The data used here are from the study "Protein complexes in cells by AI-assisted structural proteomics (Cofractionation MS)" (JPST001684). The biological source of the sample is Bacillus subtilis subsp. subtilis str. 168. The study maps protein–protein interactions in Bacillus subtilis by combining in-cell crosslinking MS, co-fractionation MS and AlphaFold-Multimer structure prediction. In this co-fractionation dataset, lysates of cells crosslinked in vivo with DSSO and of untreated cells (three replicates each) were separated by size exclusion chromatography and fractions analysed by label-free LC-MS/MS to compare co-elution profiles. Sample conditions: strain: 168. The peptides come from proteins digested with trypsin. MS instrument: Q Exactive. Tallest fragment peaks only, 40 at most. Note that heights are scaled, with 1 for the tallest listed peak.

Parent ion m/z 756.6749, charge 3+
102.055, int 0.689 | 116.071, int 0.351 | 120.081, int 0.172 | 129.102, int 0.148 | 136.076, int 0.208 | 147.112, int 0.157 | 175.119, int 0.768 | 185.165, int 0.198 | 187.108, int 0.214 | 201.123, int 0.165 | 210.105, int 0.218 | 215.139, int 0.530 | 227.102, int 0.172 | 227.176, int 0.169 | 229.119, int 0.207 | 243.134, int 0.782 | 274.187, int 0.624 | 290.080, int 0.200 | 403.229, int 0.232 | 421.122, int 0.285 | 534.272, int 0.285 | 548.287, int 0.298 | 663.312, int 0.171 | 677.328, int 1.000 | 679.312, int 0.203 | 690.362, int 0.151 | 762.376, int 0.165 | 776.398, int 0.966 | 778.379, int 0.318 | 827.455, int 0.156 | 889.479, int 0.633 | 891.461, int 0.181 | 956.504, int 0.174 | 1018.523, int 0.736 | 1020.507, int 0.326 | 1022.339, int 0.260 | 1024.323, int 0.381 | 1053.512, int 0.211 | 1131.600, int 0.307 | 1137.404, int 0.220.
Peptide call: C[+71.0371]DM[+15.9949]VDDEELLELVE[+14.0157]MEVR
Certainty: speculative
Fragment assignments:
677.328,y5
776.398,y6
243.134,internal-EL
175.119,y1
1018.523,y8
102.055,E immonium
889.479,y7
274.187,y2
215.139,internal-EL-28
1024.323,b8
1131.600,y9
534.272,y4
403.229,y3
1137.404,b9
229.119,internal-EV
290.080,b2
227.176,internal-LL
201.123,internal-EV-28